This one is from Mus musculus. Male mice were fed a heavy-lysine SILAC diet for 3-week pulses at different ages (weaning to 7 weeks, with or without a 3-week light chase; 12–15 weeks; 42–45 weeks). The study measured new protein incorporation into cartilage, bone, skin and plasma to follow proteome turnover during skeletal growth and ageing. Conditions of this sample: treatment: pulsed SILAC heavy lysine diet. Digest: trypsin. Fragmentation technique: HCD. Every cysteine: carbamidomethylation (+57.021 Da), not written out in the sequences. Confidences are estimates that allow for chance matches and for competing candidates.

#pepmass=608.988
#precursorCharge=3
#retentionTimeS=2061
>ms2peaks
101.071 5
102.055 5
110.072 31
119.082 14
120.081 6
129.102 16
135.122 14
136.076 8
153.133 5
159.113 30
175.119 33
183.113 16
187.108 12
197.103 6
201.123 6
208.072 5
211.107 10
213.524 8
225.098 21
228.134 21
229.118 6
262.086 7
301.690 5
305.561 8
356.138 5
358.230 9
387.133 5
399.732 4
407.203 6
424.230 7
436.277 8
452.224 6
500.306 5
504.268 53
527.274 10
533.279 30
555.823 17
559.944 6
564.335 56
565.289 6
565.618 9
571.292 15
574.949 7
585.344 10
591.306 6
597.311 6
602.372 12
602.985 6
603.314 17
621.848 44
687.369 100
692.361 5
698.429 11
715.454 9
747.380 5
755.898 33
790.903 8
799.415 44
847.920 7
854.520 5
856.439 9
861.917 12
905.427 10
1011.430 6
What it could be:
  LNSHMDQQGVISAIRR (0.99)
Formula: C75H129N27O24S; Calculated mass: 1823.9424 Da; Source protein: Collagen alpha-3(VI) chain (Col6a3, E9PWQ3); Residues: 1079-1094; Protein's organism: Mus musculus; Precursor neutral mass: 1823.942 Da; Specificity: one end was not made by the enzyme; Residues the ladder does not order: S12-R15
Labelled peaks: 175.119 y1, 602.372 y5, 301.690 y5++, 715.454 y6, 358.230 y6++, 436.277 y8++, 500.306 y9++, 564.335 y10++, 621.848 y11++, 687.369 y12++, 755.898 y13++, 504.268 y13+++, 799.415 y14++, 533.279 y14+++, 856.439 y15++, 571.292 y15+++, 228.134 b2, 452.224 b4, 1011.430 b9, 585.344 y5-NH3, 698.429 y6-NH3, 854.520 y8-NH3, 555.823 y10-NH3++, 747.380 y13-NH3++, 790.903 y14-NH3++, 847.920 y15-NH3++, 211.107 b2-NH3, 424.230 a4, 602.985 precursor-H2O+++, 603.314 precursor-NH3+++, 183.113 int(IS-H2O), 197.103 int(SH-CO), 201.123 int(IS), 225.098 int(SH), 356.138 int(SHM), 101.071 immonium Q, 110.072 immonium H